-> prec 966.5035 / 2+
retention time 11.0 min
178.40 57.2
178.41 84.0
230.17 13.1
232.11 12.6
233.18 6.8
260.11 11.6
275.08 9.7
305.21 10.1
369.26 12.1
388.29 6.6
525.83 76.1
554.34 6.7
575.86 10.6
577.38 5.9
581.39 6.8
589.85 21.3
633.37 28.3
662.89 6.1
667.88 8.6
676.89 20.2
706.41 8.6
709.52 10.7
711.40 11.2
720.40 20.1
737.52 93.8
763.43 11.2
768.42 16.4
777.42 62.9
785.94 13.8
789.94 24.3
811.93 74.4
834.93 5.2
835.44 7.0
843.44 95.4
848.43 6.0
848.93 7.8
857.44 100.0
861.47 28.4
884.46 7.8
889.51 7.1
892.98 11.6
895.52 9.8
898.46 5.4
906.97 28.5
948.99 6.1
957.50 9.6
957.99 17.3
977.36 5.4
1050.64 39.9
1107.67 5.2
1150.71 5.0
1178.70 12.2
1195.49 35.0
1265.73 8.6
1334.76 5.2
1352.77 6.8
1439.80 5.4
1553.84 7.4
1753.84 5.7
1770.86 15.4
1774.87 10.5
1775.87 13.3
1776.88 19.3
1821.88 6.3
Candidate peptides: {"(+304.21)-K(+304.21)PTDGASSSNC(+57.02)VT": 0.99}
Chemical formula: C67[13C]14H136N18[15N]4O29S
Error: +0.5 ppm
Intensity explained: 49%
Bond coverage: 10 of 12
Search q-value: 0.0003
Taxon: Homo sapiens
Precursor neutral mass: 1930.992 Da
Assigned peaks: 1195.49 [y12] | 737.52 [b1] | 1050.64 [b4] | 1107.67 [b5] | 1178.70 [b6] | 589.85 [b6++] | 1265.73 [b7] | 633.37 [b7++] | 1352.77 [b8] | 676.89 [b8++] | 1439.80 [b9] | 720.40 [b9++] | 1553.84 [b10] | 777.42 [b10++] | 857.44 [b11++] | 906.97 [b12++] | 1334.76 [b8-H2O] | 667.88 [b8-H2O++] | 711.40 [b9-H2O++] | 768.42 [b10-H2O++] | 848.43 [b11-H2O++] | 848.93 [b11-NH3++] | 898.46 [b12-NH3++] | 709.52 [a1] | 1150.71 [a6] | 957.50 [prec-H2O++] | 957.99 [prec-NH3++] | 232.11 [int C(+57.02)V-CO] | 260.11 [int C(+57.02)V] | 275.08 [int NC(+57.02)] | 305.21 [cleaved tag]

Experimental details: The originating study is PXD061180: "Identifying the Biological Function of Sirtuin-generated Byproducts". Sample source (organism): Homo sapiens. Experimental condition: strain: HCT116; material: cell lysate; extract: soluble fraction after 48-58 °C heat gradient; multiplexed treatments: water control, O-acetyl-ADP-ribose, ADP-ribose, nicotinamide, NAD, AMP (1 mM each). Digestion: trypsin. Recorded with HCD fragmentation (instrument: Orbitrap Fusion Lumos).